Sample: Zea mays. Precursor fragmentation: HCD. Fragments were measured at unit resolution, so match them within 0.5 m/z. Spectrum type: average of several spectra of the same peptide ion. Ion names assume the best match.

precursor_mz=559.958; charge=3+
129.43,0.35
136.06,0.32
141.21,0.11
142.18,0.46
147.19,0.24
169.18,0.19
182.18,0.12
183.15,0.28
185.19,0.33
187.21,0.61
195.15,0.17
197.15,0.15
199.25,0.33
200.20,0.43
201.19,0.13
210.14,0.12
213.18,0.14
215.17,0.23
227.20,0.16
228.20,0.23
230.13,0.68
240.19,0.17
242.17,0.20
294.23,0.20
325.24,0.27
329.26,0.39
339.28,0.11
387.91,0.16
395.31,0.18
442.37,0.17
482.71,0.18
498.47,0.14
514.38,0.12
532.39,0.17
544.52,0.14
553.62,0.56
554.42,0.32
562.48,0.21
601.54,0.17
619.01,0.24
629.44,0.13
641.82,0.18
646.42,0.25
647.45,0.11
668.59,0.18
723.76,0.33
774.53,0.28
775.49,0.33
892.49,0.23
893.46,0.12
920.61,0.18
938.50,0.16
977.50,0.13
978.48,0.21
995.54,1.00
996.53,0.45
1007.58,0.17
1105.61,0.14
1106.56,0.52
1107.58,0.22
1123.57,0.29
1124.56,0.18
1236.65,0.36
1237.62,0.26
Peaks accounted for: 136.06 immonium Y; 147.19 y1; 187.21 a2; 197.15 b2-18; 215.17 b2; 294.23 y2; 325.24 b3-18; 395.31 y3; 442.37 b4; 498.47 y8^2; 514.38 y4-18; 532.39 y4; 562.48 y9^2; 619.01 y10^2; 646.42 y5; 647.45 y5 iso1; 668.59 y11^2; 775.49 y6; 938.50 y7; 977.50 y8-18; 978.48 y8-17; 995.54 y8; 996.53 y8 iso1; 1105.61 y9-18; 1123.57 y9; 1124.56 y9 iso1; 1236.65 y10; 1237.62 y10 iso1
Rank 1: ITQVIQGYENHTFK
Certainty: 99%
Modifications: none
Molecular formula: C76H116N20O23
Monoisotopic mass: 1676.8522 Da
Matched intensity: 45%
Backbone bonds with an ion: 12 of 13
Residues the ladder does not order: I1-T2